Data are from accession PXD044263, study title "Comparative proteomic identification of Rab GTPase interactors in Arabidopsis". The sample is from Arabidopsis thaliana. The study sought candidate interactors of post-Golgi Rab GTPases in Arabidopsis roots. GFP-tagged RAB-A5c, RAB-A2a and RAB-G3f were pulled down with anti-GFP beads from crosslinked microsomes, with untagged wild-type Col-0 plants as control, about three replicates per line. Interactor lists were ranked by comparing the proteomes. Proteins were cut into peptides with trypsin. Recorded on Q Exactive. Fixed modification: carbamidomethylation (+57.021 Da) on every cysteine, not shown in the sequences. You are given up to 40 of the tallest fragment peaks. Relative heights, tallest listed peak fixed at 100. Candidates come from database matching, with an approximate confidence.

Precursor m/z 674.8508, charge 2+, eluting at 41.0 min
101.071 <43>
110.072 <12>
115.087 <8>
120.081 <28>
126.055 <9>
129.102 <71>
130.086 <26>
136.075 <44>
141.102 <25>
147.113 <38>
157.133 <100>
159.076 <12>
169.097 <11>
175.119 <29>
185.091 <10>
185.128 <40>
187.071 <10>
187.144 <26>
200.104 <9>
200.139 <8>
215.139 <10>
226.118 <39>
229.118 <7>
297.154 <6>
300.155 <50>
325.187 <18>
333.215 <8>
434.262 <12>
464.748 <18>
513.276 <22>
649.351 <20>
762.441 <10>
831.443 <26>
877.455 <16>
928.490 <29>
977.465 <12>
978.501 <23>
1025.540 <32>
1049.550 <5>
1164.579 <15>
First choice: ALDATDLSQTSVK
Certainty: 0.99
Elemental formula: C56H97N15O23
Calculated mass: 1347.6882 Da
Share of listed intensity explained: 51%
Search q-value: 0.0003
Matched peaks: {"157.133": "a2", "129.102": "y1-H2O", "300.155": "b3", "101.071": "imm Q", "185.128": "b2", "147.113": "y1", "130.086": "y1-NH3", "978.501": "y9", "649.351": "y6", "877.455": "y8", "1164.579": "y11", "434.262": "y4", "762.441": "y7", "333.215": "y3", "1049.550": "y10"}